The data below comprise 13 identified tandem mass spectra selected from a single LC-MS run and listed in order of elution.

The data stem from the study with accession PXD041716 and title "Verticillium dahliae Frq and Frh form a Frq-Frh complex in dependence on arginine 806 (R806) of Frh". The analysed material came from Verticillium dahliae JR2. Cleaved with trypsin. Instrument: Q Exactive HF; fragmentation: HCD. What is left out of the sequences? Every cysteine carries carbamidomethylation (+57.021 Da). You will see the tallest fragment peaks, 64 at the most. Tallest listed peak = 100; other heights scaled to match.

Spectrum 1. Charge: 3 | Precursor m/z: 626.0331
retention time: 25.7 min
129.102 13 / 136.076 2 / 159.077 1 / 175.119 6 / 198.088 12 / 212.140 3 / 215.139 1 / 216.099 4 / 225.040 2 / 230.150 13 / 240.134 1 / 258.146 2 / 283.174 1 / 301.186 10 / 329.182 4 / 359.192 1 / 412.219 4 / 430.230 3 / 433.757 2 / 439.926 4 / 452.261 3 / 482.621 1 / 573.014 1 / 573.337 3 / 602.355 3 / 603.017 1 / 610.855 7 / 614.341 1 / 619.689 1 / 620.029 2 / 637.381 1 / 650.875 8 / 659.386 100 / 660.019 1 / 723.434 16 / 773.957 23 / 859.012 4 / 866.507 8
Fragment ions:
| m/z | ion |
|---|---|
| 175.119 | y1+ |
| 573.337 | y5+ |
| 866.507 | y8+ |
| 433.757 | y8++ |
| 610.855 | y11++ |
| 659.386 | y12++ |
| 723.434 | y13++ |
| 773.957 | y14++ |
| 859.012 | y16++ |
| 573.014 | y16+++ |
| 159.077 | b2+ |
| 216.099 | b3+ |
| 329.182 | b4+ |
| 430.230 | b5+ |
| 650.875 | y12-NH3++ |
| 198.088 | b3-H2O+ |
| 412.219 | b5-H2O+ |
| 301.186 | a4+ |
| 619.689 | prec-H2O+++ |
| 620.029 | prec-NH3+++ |
| 212.140 | int TK-H2O |
| 215.139 | int LT |
| 230.150 | int TK |
| 240.134 | int SGL-H2O |
| 258.146 | int SGL |
| 359.192 | int SGLT |
| 452.261 | int PPTR |
ID: ASGLTKPPTRPPVPSTIR isolated at M+1
Confidence in the match: 99%
Mods: none; Neutral mass: 1875.077 Da (M+1 peak)

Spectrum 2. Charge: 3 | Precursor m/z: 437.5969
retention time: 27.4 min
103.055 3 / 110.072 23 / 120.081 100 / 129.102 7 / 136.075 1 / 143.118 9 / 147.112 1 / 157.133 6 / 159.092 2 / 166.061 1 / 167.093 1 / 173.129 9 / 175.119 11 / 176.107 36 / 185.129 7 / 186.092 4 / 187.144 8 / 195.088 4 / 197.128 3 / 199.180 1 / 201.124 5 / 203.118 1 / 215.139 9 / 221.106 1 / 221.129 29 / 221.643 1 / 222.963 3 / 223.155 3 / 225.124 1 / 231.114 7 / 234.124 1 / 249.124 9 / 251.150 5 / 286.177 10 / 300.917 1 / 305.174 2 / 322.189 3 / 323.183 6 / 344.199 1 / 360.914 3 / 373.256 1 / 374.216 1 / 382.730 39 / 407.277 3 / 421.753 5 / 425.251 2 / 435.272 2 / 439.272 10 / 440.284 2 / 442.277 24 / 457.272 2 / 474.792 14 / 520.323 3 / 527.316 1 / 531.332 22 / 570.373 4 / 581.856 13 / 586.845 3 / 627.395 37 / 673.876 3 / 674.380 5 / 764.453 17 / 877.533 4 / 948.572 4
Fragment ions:
| m/z | ion |
|---|---|
| 175.119 | y1+ |
| 442.277 | y4+ |
| 221.643 | y4++ |
| 570.373 | y5+ |
| 627.395 | y6+ |
| 764.453 | y7+ |
| 382.730 | y7++ |
| 877.533 | y8+ |
| 439.272 | y8++ |
| 948.572 | y9+ |
| 474.792 | y9++ |
| 531.332 | y10++ |
| 581.856 | y11++ |
| 249.124 | b2+ |
| 425.251 | y4-NH3+ |
| 374.216 | y7-NH3++ |
| 231.114 | b2-H2O+ |
| 344.199 | b3-H2O+ |
| 221.129 | a2+ |
| 157.133 | int LA-CO |
| 167.093 | int HG-CO |
| 185.129 | int LA |
| 187.144 | int TL-CO |
| 195.088 | int HG |
| 197.128 | int TL-H2O |
| 215.139 | int TL |
| 223.155 | int LH-CO |
| 251.150 | int LH |
| 286.177 | int TLA |
| 322.189 | int ALH |
| 323.183 | int HGK |
| 435.272 | int LALH |
| 110.072 | H immonium |
| 120.081 | F immonium |
ID: FTLALHGKPGIR isolated at M+1
Confidence in the match: 99%
Mods: none; Neutral mass: 1309.769 Da (M+1 peak)

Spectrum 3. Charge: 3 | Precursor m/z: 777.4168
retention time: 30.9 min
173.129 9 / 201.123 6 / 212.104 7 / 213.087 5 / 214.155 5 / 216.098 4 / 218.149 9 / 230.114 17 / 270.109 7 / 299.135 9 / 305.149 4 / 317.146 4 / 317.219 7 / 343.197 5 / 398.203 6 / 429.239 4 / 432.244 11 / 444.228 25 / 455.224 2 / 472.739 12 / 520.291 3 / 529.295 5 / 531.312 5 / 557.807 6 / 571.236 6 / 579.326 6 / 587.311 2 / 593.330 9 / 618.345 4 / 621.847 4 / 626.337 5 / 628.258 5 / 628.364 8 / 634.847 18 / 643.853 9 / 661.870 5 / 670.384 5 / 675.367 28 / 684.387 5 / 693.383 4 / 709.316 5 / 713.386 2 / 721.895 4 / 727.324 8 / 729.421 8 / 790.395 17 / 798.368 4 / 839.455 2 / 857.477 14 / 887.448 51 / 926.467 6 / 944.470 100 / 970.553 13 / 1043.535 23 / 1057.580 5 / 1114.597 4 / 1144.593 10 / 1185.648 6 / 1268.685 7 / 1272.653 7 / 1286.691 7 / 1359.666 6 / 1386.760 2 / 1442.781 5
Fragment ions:
| m/z | ion |
|---|---|
| 218.149 | y2+ |
| 317.219 | y3+ |
| 432.244 | y4+ |
| 531.312 | y5+ |
| 618.345 | y6+ |
| 675.367 | y7+ |
| 790.395 | y8+ |
| 887.448 | y9+ |
| 444.228 | y9++ |
| 944.470 | y10+ |
| 472.739 | y10++ |
| 1043.535 | y11+ |
| 1144.593 | y12+ |
| 1272.653 | y14+ |
| 1359.666 | y15+ |
| 628.364 | b5+ |
| 729.421 | b6+ |
| 857.477 | b7+ |
| 429.239 | b7++ |
| 970.553 | b8+ |
| 1057.580 | b9+ |
| 529.295 | b9++ |
| 1114.597 | b10+ |
| 557.807 | b10++ |
| 1185.648 | b11+ |
| 593.330 | b11++ |
| 1286.691 | b12+ |
| 643.853 | b12++ |
| 693.383 | b13++ |
| 1442.781 | b14+ |
| 721.895 | b14++ |
| 201.123 | y2-NH3+ |
| 926.467 | y10-H2O+ |
| 839.455 | b7-H2O+ |
| 520.291 | b9-H2O++ |
| 1268.685 | b12-H2O+ |
| 634.847 | b12-H2O++ |
| 684.387 | b13-H2O++ |
| 713.386 | b14-NH3++ |
| 212.104 | int TQ-H2O |
| 213.087 | int PD |
| 216.098 | int SGA |
| 230.114 | int TQ |
| 270.109 | int GPD |
| 317.146 | int SGAT |
| 343.197 | int LTQ |
| 571.236 | int PDGSVD |
ID: KKEELTQISGATVGPDGSVDVAK isolated at M+1
Confidence in the match: 99%
Mods: none; Neutral mass: 2329.229 Da (M+1 peak)

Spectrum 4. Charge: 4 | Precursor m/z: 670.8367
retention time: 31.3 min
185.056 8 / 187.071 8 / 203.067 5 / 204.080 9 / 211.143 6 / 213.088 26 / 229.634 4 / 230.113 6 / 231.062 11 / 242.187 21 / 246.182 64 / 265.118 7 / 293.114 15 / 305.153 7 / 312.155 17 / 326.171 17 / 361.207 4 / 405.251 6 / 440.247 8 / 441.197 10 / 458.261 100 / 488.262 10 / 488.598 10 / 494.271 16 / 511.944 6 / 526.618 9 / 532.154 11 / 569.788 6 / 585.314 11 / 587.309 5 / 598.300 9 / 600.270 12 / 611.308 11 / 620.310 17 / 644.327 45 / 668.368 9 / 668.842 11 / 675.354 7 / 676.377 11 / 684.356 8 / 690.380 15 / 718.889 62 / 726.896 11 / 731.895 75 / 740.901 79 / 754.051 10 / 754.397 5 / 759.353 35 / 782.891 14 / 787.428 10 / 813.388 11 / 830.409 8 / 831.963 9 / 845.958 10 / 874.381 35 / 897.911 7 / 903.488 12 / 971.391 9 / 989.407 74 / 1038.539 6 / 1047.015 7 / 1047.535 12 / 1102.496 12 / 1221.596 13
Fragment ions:
| m/z | ion |
|---|---|
| 246.182 | y2+ |
| 361.207 | y3+ |
| 458.261 | y4+ |
| 229.634 | y4++ |
| 587.309 | y5+ |
| 644.327 | y6+ |
| 759.353 | y7+ |
| 874.381 | y8+ |
| 989.407 | y9+ |
| 1102.496 | y10+ |
| 600.270 | y11++ |
| 813.388 | y21+++ |
| 242.187 | b2+ |
| 405.251 | b3+ |
| 585.314 | b9++ |
| 690.380 | b11++ |
| 740.901 | b12++ |
| 494.271 | b12+++ |
| 526.618 | b13+++ |
| 845.958 | b14++ |
| 903.488 | b15++ |
| 1047.015 | b18++ |
| 440.247 | y4-H2O+ |
| 971.391 | y9-H2O+ |
| 731.895 | b12-H2O++ |
| 187.071 | int GE |
| 203.067 | int DD-CO |
| 211.143 | int PL |
| 213.088 | int PD |
| 231.062 | int DD |
| 265.118 | int YE-CO |
| 293.114 | int YE |
| 312.155 | int PDV |
| 326.171 | int PID |
| 441.197 | int PIDD |
ID: LKYEVQHDRPLTPIDDDGEPDVK isolated at M+1
Confidence in the match: 99%
Mods: none; Neutral mass: 2679.318 Da (M+1 peak)

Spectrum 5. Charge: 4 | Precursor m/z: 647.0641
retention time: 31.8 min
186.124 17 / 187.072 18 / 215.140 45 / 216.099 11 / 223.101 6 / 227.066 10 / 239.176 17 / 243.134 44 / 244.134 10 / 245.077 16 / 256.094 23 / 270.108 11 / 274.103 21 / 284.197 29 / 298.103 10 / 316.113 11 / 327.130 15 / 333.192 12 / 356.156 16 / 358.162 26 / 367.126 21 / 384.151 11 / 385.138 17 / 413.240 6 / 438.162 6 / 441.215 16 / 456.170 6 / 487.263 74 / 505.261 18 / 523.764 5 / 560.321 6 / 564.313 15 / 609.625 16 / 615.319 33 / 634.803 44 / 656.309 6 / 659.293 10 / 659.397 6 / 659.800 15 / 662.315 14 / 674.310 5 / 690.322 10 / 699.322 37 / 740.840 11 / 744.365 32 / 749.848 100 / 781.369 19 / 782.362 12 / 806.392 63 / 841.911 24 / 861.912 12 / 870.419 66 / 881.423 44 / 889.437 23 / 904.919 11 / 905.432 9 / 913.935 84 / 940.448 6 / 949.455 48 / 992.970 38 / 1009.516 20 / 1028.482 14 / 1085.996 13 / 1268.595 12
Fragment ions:
| m/z | ion |
|---|---|
| 487.263 | y5+ |
| 244.134 | y5++ |
| 615.319 | y6+ |
| 744.365 | y7+ |
| 881.423 | y8+ |
| 441.215 | y8++ |
| 1009.516 | y9+ |
| 505.261 | y9++ |
| 1268.595 | y12+ |
| 634.803 | y12++ |
| 699.322 | y13++ |
| 749.848 | y14++ |
| 806.392 | y15++ |
| 841.911 | y16++ |
| 870.419 | y17++ |
| 913.935 | y18++ |
| 609.625 | y18+++ |
| 949.455 | y19++ |
| 992.970 | y20++ |
| 662.315 | y20+++ |
| 1028.482 | y21++ |
| 1085.996 | y22++ |
| 284.197 | b3+ |
| 413.240 | b4+ |
| 690.322 | y13-H2O++ |
| 740.840 | y14-H2O++ |
| 861.912 | y17-NH3++ |
| 904.919 | y18-H2O++ |
| 905.432 | y18-NH3++ |
| 940.448 | y19-H2O++ |
| 187.072 | int DA |
| 215.140 | int LT |
| 216.099 | int ASG |
| 227.066 | int ED-H2O |
| 243.134 | int LE |
| 245.077 | int ED |
| 256.094 | int DAS-H2O |
| 274.103 | int DAS |
| 298.103 | int EDA-H2O |
| 316.113 | int EDA |
| 358.162 | int LED |
ID: GLLEDASASGALTEGSDKHEQPASGR isolated at M+2
Confidence in the match: 99%
Mods: none; Neutral mass: 2584.227 Da (M+2 peak)

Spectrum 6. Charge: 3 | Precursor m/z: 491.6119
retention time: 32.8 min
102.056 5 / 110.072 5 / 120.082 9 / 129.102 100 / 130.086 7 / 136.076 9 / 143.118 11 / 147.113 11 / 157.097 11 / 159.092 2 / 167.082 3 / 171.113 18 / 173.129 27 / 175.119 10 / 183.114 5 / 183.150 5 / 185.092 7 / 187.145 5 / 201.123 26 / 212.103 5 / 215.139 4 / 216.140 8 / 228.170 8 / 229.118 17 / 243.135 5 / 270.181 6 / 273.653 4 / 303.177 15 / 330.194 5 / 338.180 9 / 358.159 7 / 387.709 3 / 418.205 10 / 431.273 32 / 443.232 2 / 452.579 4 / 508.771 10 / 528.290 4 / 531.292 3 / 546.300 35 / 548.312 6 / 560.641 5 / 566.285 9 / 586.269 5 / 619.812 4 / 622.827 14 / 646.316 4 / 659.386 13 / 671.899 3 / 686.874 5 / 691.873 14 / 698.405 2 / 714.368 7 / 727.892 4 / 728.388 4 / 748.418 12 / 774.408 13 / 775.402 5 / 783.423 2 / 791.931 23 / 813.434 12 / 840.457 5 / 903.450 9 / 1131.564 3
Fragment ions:
| m/z | ion |
|---|---|
| 147.113 | y1+ |
| 431.273 | y4+ |
| 216.140 | y4++ |
| 546.300 | y5+ |
| 273.653 | y5++ |
| 659.386 | y6+ |
| 330.194 | y6++ |
| 774.408 | y7+ |
| 387.709 | y7++ |
| 903.450 | y8+ |
| 508.771 | y9++ |
| 1131.564 | y10+ |
| 566.285 | y10++ |
| 622.827 | y11++ |
| 686.874 | y12++ |
| 228.170 | b2+ |
| 698.405 | b6+ |
| 813.434 | b7+ |
| 129.102 | y1-H2O+ |
| 130.086 | y1-NH3+ |
| 528.290 | y5-H2O+ |
| 358.159 | int DLE |
| 102.056 | E immonium |
ID: VKLDLEDLDGARK isolated at M+1
Confidence in the match: 99%
Mods: none; Neutral mass: 1471.814 Da (M+1 peak)

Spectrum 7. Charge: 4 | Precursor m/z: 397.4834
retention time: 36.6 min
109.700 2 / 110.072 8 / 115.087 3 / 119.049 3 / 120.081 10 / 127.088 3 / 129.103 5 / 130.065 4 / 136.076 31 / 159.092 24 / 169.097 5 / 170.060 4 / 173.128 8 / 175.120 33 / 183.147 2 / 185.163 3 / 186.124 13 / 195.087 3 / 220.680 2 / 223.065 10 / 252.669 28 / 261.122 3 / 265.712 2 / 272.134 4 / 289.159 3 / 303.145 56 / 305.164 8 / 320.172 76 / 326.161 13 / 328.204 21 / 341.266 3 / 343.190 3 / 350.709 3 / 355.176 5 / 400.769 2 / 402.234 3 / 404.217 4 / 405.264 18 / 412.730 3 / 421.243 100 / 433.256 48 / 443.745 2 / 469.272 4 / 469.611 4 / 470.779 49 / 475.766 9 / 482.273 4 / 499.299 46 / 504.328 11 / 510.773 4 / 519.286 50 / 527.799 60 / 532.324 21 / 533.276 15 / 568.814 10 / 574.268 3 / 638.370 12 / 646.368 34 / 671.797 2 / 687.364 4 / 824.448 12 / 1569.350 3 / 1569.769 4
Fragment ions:
| m/z | ion |
|---|---|
| 175.120 | y1+ |
| 289.159 | y2+ |
| 499.299 | y4+ |
| 328.204 | y5++ |
| 421.243 | y6++ |
| 470.779 | y7++ |
| 527.799 | y8++ |
| 320.172 | b2+ |
| 433.256 | b3+ |
| 532.324 | b4+ |
| 646.368 | b5+ |
| 272.134 | y2-NH3+ |
| 482.273 | y4-NH3+ |
| 638.370 | y5-NH3+ |
| 824.448 | y6-NH3+ |
| 412.730 | y6-NH3++ |
| 519.286 | y8-NH3++ |
| 568.814 | y9-NH3++ |
| 303.145 | b2-NH3+ |
| 405.264 | a3+ |
| 504.328 | a4+ |
| 343.190 | int WR |
| 136.076 | Y immonium |
| 159.092 | W immonium |
ID: YRIVNVWRPLNR isolated at M+1
Confidence in the match: 99%
Mods: none; Neutral mass: 1585.904 Da (M+1 peak)

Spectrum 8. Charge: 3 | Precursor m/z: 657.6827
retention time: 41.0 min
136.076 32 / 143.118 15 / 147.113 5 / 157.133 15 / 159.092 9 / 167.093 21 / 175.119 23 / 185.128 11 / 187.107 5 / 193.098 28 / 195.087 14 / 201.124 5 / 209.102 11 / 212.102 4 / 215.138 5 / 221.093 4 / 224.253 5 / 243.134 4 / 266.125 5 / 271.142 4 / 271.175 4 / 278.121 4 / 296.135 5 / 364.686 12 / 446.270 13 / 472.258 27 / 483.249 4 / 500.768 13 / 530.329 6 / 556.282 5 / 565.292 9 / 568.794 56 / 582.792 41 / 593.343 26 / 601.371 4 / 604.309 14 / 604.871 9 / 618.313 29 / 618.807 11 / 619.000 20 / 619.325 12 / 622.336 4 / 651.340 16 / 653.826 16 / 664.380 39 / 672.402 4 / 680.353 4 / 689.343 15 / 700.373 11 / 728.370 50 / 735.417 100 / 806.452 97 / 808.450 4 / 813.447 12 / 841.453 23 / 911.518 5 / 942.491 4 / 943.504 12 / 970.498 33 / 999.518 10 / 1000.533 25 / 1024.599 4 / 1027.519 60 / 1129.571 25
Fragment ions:
| m/z | ion |
|---|---|
| 175.119 | y1+ |
| 446.270 | y4+ |
| 593.343 | y5+ |
| 664.380 | y6+ |
| 735.417 | y7+ |
| 806.452 | y8+ |
| 943.504 | y9+ |
| 472.258 | y9++ |
| 1000.533 | y10+ |
| 500.768 | y10++ |
| 1129.571 | y11+ |
| 565.292 | y11++ |
| 619.000 | y18+++ |
| 728.370 | b7+ |
| 364.686 | b7++ |
| 841.453 | b8+ |
| 970.498 | b9+ |
| 1027.519 | b10+ |
| 582.792 | b11++ |
| 618.313 | b12++ |
| 653.826 | b13++ |
| 689.343 | b14++ |
| 271.175 | y2-NH3+ |
| 556.282 | y11-H2O++ |
| 680.353 | b14-H2O++ |
| 700.373 | a7+ |
| 999.518 | a10+ |
| 651.340 | prec-H2O+++ |
| 157.133 | int AI-CO |
| 167.093 | int GH-CO |
| 185.128 | int AI |
| 195.087 | int GH |
| 201.124 | int IS |
| 209.102 | int HA |
| 215.138 | int TI |
| 243.134 | int IE |
| 266.125 | int GHA |
ID: DRGISQAIEGHAAAFGTIR isolated at M+1
Confidence in the match: 99%
Mods: none; Neutral mass: 1970.026 Da (M+1 peak)

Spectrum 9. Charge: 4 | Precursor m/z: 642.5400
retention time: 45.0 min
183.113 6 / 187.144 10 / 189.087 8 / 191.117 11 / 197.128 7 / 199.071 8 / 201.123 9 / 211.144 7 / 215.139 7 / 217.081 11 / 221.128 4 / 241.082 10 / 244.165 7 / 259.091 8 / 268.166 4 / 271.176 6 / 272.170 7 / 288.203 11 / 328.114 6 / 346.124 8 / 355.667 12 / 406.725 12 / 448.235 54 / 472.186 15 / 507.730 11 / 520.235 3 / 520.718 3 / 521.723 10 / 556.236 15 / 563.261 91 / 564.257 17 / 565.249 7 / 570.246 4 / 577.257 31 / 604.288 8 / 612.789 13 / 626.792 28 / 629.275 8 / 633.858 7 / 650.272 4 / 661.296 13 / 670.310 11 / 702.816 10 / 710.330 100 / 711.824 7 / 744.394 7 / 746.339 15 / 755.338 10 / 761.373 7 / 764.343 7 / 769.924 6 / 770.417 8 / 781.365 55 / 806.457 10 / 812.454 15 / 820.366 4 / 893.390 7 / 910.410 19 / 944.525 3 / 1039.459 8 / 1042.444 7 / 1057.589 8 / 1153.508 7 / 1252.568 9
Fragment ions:
| m/z | ion |
|---|---|
| 288.203 | y2+ |
| 448.235 | y3+ |
| 563.261 | y4+ |
| 710.330 | y5+ |
| 355.667 | y5++ |
| 781.365 | y6+ |
| 910.410 | y7+ |
| 211.144 | b2+ |
| 761.373 | b6+ |
| 1039.459 | b8+ |
| 520.235 | b8++ |
| 1153.508 | b9+ |
| 577.257 | b9++ |
| 1252.568 | b10+ |
| 626.792 | b10++ |
| 670.310 | b11++ |
| 764.343 | b13++ |
| 893.390 | b15++ |
| 271.176 | y2-NH3+ |
| 661.296 | b11-H2O++ |
| 711.824 | b12-H2O++ |
| 755.338 | b13-H2O++ |
| 189.087 | int ST |
| 199.071 | int SE-H2O |
| 217.081 | int SE |
| 241.082 | int EE-H2O |
| 259.091 | int EE |
| 328.114 | int SEE-H2O |
| 346.124 | int SEE |
ID: LPHEFHYDNVSTSEEAFDCIR isolated at M+1
Confidence in the match: 99%
Mods: only the fixed ones; Neutral mass: 2566.131 Da (M+1 peak)

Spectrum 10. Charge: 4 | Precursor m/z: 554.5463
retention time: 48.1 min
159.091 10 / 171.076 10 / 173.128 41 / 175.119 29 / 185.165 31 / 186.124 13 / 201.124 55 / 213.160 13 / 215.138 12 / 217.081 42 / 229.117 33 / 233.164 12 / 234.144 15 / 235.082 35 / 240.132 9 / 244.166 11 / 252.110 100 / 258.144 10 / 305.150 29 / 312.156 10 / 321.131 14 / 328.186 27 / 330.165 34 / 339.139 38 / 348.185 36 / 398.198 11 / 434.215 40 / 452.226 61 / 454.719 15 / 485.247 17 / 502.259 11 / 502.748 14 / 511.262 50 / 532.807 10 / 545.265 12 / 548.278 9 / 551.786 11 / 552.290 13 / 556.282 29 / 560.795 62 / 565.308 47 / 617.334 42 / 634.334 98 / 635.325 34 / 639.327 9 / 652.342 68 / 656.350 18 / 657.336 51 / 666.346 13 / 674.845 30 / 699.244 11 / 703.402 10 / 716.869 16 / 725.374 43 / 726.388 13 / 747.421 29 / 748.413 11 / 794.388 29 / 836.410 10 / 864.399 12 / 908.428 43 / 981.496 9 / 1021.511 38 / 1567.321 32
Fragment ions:
| m/z | ion |
|---|---|
| 234.144 | y2+ |
| 348.185 | y3+ |
| 485.247 | y4+ |
| 556.282 | y5+ |
| 657.336 | y6+ |
| 794.388 | y7+ |
| 908.428 | y8+ |
| 454.719 | y8++ |
| 1021.511 | y9+ |
| 511.262 | y9++ |
| 560.795 | y10++ |
| 617.334 | y11++ |
| 674.845 | y12++ |
| 725.374 | y13++ |
| 252.110 | b2+ |
| 339.139 | b3+ |
| 452.226 | b4+ |
| 565.308 | b5+ |
| 652.342 | b6+ |
| 981.496 | b9+ |
| 639.327 | y6-H2O+ |
| 502.259 | y9-H2O++ |
| 502.748 | y9-NH3++ |
| 551.786 | y10-H2O++ |
| 552.290 | y10-NH3++ |
| 666.346 | y12-NH3++ |
| 716.869 | y13-NH3++ |
| 235.082 | b2-NH3+ |
| 321.131 | b3-H2O+ |
| 434.215 | b4-H2O+ |
| 548.278 | b5-NH3+ |
| 634.334 | b6-H2O+ |
| 747.421 | b7-H2O+ |
| 173.128 | int SL-CO |
| 185.165 | int IV-CO |
| 201.124 | int SL |
| 213.160 | int IV |
| 215.138 | int LT |
| 217.081 | int TD |
| 229.117 | int DI |
| 312.156 | int LTD-H2O |
| 328.186 | int DIV |
| 330.165 | int LTD |
ID: NHSLLSLTDIVLNHTAHNSK isolated at M+1
Confidence in the match: 99%
Mods: none; Neutral mass: 2214.156 Da (M+1 peak)

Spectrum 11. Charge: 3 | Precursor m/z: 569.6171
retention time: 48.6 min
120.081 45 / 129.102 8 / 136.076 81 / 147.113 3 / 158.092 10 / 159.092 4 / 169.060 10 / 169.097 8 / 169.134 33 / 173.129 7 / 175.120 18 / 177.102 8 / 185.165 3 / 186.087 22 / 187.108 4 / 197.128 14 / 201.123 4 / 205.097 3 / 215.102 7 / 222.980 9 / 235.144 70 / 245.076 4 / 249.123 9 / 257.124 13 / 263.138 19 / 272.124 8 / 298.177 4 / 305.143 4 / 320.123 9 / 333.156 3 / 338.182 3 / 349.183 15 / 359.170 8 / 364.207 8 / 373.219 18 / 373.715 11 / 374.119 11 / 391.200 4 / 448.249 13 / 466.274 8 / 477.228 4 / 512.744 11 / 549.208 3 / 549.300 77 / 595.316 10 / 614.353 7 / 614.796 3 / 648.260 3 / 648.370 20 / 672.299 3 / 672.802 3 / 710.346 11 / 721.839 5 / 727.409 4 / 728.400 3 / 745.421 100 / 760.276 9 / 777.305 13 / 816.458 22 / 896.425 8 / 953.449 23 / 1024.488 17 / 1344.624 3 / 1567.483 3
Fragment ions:
| m/z | ion |
|---|---|
| 175.120 | y1+ |
| 349.183 | y3+ |
| 448.249 | y4+ |
| 549.300 | y5+ |
| 648.370 | y6+ |
| 745.421 | y7+ |
| 816.458 | y8+ |
| 186.087 | b2+ |
| 257.124 | b3+ |
| 648.260 | b6+ |
| 777.305 | b7+ |
| 727.409 | y7-H2O+ |
| 728.400 | y7-NH3+ |
| 364.207 | y7-H2O++ |
| 169.060 | b2-NH3+ |
| 760.276 | b7-NH3+ |
| 158.092 | a2+ |
| 169.097 | int AP |
| 169.134 | int PV-CO |
| 173.129 | int VT-CO |
| 187.108 | int VS |
| 197.128 | int PV |
| 201.123 | int VT |
| 245.076 | int DE |
| 298.177 | int PVT |
| 333.156 | int NAF |
| 374.119 | int DEE |
| 120.081 | F immonium |
ID: ANAFDEEIAPVTVSSR isolated at M+1
Confidence in the match: 99%
Mods: none; Neutral mass: 1705.829 Da (M+1 peak)

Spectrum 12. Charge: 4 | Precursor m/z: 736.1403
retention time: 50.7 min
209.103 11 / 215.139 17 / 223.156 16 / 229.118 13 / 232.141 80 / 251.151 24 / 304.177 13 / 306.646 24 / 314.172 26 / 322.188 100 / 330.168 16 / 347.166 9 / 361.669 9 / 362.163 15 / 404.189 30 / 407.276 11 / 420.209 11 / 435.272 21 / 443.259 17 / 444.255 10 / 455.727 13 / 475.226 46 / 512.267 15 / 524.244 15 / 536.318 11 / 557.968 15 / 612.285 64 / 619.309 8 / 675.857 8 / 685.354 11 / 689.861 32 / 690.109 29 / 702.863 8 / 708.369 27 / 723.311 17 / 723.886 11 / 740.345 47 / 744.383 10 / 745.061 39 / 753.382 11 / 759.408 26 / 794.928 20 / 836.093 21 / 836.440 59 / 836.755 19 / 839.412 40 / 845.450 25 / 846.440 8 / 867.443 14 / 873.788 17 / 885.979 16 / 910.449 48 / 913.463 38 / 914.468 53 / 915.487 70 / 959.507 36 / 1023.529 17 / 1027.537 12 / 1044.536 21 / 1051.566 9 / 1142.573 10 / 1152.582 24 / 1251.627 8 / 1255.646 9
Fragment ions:
| m/z | ion |
|---|---|
| 232.141 | y2+ |
| 347.166 | y3+ |
| 404.189 | y4+ |
| 475.226 | y5+ |
| 612.285 | y6+ |
| 306.646 | y6++ |
| 740.345 | y7+ |
| 839.412 | y8+ |
| 420.209 | y8++ |
| 910.449 | y9+ |
| 455.727 | y9++ |
| 1023.529 | y10+ |
| 512.267 | y10++ |
| 1152.582 | y11+ |
| 745.061 | y22+++ |
| 836.093 | y25+++ |
| 873.788 | y26+++ |
| 689.861 | y27++++ |
| 322.188 | b3+ |
| 435.272 | b4+ |
| 536.318 | b5+ |
| 708.369 | b7+ |
| 723.886 | b14++ |
| 759.408 | b15++ |
| 794.928 | b16++ |
| 845.450 | b17++ |
| 959.507 | b19++ |
| 1051.566 | b21++ |
| 723.311 | y7-NH3+ |
| 362.163 | y7-NH3++ |
| 304.177 | b3-H2O+ |
| 836.440 | b17-H2O++ |
| 885.979 | b18-H2O++ |
| 407.276 | a4+ |
| 209.103 | int AH |
| 215.139 | int LT |
| 223.156 | int HL-CO |
| 229.118 | int DI |
| 251.151 | int HL |
| 314.172 | int ELA |
| 330.168 | int TVE |
| 690.109 | y27++++ iso1 |
ID: LAHLTGDIREPATAAATVELAVQHAGN(deam)GR isolated at M+1
Confidence in the match: 90%
Mods: deamidation on N27; Neutral mass: 2940.532 Da (M+1 peak)

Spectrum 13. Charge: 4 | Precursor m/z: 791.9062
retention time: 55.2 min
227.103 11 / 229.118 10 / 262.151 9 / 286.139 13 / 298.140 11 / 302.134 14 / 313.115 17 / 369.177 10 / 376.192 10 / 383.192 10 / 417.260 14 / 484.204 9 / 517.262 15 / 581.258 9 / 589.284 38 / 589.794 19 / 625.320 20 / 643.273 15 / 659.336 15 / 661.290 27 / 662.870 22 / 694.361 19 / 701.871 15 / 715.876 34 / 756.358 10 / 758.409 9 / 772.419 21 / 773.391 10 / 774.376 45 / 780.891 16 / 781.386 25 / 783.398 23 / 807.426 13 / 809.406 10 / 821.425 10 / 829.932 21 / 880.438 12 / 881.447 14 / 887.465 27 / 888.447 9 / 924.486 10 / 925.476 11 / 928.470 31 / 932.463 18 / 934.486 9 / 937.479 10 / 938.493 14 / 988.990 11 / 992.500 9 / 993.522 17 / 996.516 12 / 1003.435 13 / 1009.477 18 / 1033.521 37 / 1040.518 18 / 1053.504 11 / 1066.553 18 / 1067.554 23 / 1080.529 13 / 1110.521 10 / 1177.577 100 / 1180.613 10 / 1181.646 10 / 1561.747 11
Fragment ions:
| m/z | ion |
|---|---|
| 809.406 | y7+ |
| 880.438 | y8+ |
| 1009.477 | y9+ |
| 1080.529 | y10+ |
| 1177.577 | y11+ |
| 589.284 | y11++ |
| 417.260 | b3+ |
| 932.463 | b8+ |
| 659.336 | b12++ |
| 715.876 | b13++ |
| 772.419 | b14++ |
| 829.932 | b15++ |
| 937.479 | b17++ |
| 625.320 | b17+++ |
| 821.425 | b15-NH3++ |
| 928.470 | b17-H2O++ |
| 298.140 | int PAE |
| 302.134 | int ETA |
| 369.177 | int PAEA |
| 484.204 | int PAEAD |
| 881.447 | y8+ iso1 |
ID: RFITANNDKGEAIIDQSIPAEADFVETAK isolated at M+1
Confidence in the match: 90%
Mods: none; Neutral mass: 3163.596 Da (M+1 peak)